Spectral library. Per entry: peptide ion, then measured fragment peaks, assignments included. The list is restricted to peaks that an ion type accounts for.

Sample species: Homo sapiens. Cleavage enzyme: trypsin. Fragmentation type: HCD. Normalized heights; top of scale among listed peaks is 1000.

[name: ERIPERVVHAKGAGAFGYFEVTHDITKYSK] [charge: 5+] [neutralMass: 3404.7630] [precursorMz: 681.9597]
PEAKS
110.072:447 <immonium H>
120.081:889 <immonium F>
129.103:1000 <y1-H2O+>
130.087:127 <y1-NH3+>
136.076:663 <immonium Y>
147.113:199 <y1+>
186.088:91 <internal GAG>
216.135:174 <y2-H2O+>
230.151:141 <internal TK>
234.145:412 <y2+>
239.114:129 <internal TH>
249.124:84 <internal FE-CO>
253.094:173 <internal HD>
257.125:94 <internal GAGA>
269.125:195 <b2-NH3+>
277.119:265 <internal FE>
286.151:185 <b2+>
354.141:128 <internal THD>
366.177:98 <internal HDI>
368.160:137 <internal FGY>
379.198:106 <y3-H2O+>
385.220:83 <internal ERV>
391.220:141 <b6++>
397.209:463 <y3+>
467.223:88 <internal EVTH>
481.945:85 <b13+++>
482.282:102 <b13+++ isotope>
490.291:134 <b8++>
496.269:165 <y8++>
507.297:107 <y4-H2O+>
525.304:164 <y4+>
546.790:103 <y9++>
558.819:392 <b9++>
594.336:360 <b10++>
625.332:188 <b5+>
626.352:278 <y5+>
647.016:123 <b18+++>
658.385:250 <b11++>
686.898:83 <b12++>
722.417:131 <b13++>
734.376:138 <y12++>
739.435:289 <y6+>
786.446:140 <b15++>
844.423:167 <y14++>
854.463:352 <y7+>
962.536:86 <b8-NH3+>
991.522:246 <y8+>
1092.569:281 <y9+>
1191.635:111 <y10+>
//
Match probability: 99%

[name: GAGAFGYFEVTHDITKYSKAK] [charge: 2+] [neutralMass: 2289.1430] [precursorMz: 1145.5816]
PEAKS
110.072:268 <immonium H>
120.081:862 <immonium F>
129.066:195 <b2+>
129.103:1000 <y1-H2O+>
136.076:529 <immonium Y>
186.088:406 <b3+>
216.135:246 <internal SK>
218.150:325 <y2+>
219.114:235 <internal AF>
229.131:426 <a4+>
230.151:177 <internal TK>
239.114:219 <b4-H2O+>
253.093:231 <internal HD>
257.125:401 <b4+>
277.118:250 <internal FE>
346.245:308 <y3+>
347.171:187 <internal AGAF>
354.141:249 <internal THD>
368.159:316 <internal FGY>
376.199:367 <a5+>
404.194:191 <b5+>
433.278:545 <y4+>
467.227:204 <internal EVTH>
606.267:817 <b7-H2O+>
724.437:324 <y6+>
753.334:331 <b8-H2O+>
825.485:403 <y7+>
938.569:385 <y8+>
1053.601:301 <y9+>
1063.523:171 <b20-H2O++>
1190.652:410 <y10+>
1291.702:575 <y11+>
1352.599:306 <b13+>
1465.685:172 <b14+>
1466.694:212 <b14+ isotope>
1519.813:273 <y13+>
1666.898:404 <y14+>
//
Match probability: 99%